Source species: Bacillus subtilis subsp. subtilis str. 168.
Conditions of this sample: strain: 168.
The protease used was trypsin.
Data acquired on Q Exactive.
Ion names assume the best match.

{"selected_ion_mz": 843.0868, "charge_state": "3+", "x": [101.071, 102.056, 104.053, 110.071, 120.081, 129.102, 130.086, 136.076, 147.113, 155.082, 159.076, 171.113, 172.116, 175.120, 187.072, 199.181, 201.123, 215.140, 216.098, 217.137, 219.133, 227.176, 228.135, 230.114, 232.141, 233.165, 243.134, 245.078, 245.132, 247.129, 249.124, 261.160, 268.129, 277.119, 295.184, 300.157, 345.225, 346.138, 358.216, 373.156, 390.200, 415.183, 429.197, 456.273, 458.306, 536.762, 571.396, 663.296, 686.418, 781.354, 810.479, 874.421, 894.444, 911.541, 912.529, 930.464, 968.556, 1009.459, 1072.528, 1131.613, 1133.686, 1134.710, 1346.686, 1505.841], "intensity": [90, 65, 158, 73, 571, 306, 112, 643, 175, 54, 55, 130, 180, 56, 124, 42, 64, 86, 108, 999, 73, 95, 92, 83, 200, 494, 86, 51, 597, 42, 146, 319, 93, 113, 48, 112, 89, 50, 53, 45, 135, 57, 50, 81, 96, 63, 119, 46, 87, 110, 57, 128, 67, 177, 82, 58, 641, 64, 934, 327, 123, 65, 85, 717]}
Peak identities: y1 +R = 175.120 | y2 +G = 232.141 | y3 +L = 345.225 | y4 +L = 458.306 | y5 +L = 571.396 | y6 +D = 686.418 | y8 +PQ = 911.541 | y8(2+) = 456.273 | y9 +G = 968.556 | y10 +Y = 1131.613 | y12 +SQ = 1346.686 | b6 = 781.354 | b7 +L = 894.444 | b8 +D = 1009.459 | internal-LDA = 300.157 | imm. Q = 101.071 | imm. M = 104.053 | imm. Y = 136.076
Putative IDs:
- M[Oxidation]KYDNLLDATSQYGPQDLLLGR	0.99
Modified residues: oxidation on M1
Formula: C110H175N29O37S
Calculated mass: 2526.2424 Da
Precursor mass error: -1.5 ppm
Organism: Bacillus subtilis
Neutral mass: 2526.239 Da
Order not shown by the fragments: M1-L6, A9-T10, S11-Q12, P15-Q16